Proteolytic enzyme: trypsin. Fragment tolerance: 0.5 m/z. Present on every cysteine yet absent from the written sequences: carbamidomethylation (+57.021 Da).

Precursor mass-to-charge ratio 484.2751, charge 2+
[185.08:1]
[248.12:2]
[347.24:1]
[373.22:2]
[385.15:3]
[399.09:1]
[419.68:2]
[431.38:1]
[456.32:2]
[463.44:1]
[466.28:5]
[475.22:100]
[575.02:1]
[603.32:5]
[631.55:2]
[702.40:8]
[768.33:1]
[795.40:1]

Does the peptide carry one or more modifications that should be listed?
Yes, it is modified: a heavy SILAC label on K2 and a heavy SILAC label on K8.

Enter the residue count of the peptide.
8 residues long.

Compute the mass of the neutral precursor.
966.536 Da, where the mass equals 2 times (m/z − 1.00728).

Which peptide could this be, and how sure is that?
EK[Label:13C(6)15N(2)]VTEAFK[Label:13C(6)15N(2)]
Confidence: confident
Could also be: nothing close

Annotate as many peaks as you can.
b2-18 248.12
y3 373.22
y7(2+) 419.68
b4 466.28
parent-18(2+) 475.22
y5 603.32
y6 702.40

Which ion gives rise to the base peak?
Peak m/z 475.22 -> parent-18(2+): the whole peptide after loss of water.

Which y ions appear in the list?
y3, y5, y6 and y7.

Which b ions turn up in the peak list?
b4.